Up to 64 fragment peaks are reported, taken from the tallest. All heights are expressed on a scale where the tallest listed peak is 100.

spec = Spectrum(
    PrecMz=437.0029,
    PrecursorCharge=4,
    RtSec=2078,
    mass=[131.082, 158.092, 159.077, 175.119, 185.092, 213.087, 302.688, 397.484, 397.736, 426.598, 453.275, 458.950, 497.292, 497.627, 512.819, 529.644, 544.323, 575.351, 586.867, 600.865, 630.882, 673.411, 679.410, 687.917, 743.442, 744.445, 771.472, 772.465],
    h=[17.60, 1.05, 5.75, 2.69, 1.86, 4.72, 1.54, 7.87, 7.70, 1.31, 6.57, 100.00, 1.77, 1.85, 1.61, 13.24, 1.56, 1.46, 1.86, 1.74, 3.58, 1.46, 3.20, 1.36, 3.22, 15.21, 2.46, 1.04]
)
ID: SAPDPPRPRPVSLSLR
Confidence in the match: confident
Modifications: none
Chemical formula: C76H129N25O22
Theoretical neutral mass: 1743.9744 Da
Protein match: Smoothelin-like protein 2 (SMTNL2, Q2TAL5)
Organism: Homo sapiens
Measured neutral mass: 1743.982 Da
Peak labels:
- a2+, 131.082
- y1-NH3+, 158.092
- b2+, 159.077
- y1+, 175.119
- int PD-CO, 185.092
- int PD, 213.087
- y14++++, 397.484
- y14++++ iso1, 397.736
- y11+++, 426.598
- y12+++, 458.950
- y13+++, 497.292
- y13+++ iso1, 497.627
- y9++, 512.819
- y14+++, 529.644
- y5+, 575.351
- y11-NH3++, 630.882
- y12-NH3++, 679.410
- y12++, 687.917
- y7+, 771.472

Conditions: The sample under study is from Homo sapiens. Fragmentation type: HCD.